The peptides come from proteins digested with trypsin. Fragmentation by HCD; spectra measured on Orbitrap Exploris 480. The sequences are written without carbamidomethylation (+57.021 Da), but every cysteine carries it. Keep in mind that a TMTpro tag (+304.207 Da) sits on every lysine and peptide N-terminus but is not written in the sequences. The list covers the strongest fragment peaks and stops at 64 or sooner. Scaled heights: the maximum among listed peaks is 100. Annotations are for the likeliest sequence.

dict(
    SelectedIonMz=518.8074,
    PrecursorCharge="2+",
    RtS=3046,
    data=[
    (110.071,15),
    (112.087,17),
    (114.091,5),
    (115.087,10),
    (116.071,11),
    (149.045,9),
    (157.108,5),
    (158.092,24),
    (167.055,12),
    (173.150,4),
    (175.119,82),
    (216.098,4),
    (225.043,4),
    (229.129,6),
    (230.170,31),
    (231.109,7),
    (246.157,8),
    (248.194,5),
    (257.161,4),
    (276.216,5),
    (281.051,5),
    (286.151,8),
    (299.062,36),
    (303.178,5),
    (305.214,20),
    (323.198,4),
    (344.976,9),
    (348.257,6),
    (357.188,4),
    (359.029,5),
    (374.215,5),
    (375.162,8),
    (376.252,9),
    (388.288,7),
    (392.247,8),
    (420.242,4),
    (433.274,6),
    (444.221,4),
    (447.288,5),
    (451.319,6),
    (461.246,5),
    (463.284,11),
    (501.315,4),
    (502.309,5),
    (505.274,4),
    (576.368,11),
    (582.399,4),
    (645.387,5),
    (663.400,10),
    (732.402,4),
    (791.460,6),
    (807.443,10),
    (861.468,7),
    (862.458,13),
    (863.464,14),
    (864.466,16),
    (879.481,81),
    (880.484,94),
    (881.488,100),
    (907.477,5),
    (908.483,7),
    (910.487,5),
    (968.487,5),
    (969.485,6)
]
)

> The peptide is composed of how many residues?
8 residues.

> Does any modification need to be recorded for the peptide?
No modification to report.

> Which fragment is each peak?
112.087: immonium R-17
157.108: y1-18
158.092: y1-17
175.119: y1
216.098: SAG internal
229.129: y2-17
246.157: y2
286.151: y3-17
303.178: y3
305.214: tag ion
357.188: y4-17
374.215: y4
392.247: b1
444.221: y5-17
461.246: y5
463.284: b2
576.368: b3
645.387: b4-18
663.400: b4
791.460: b6

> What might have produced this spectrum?
#1 SALSAGAR: very strong, 99%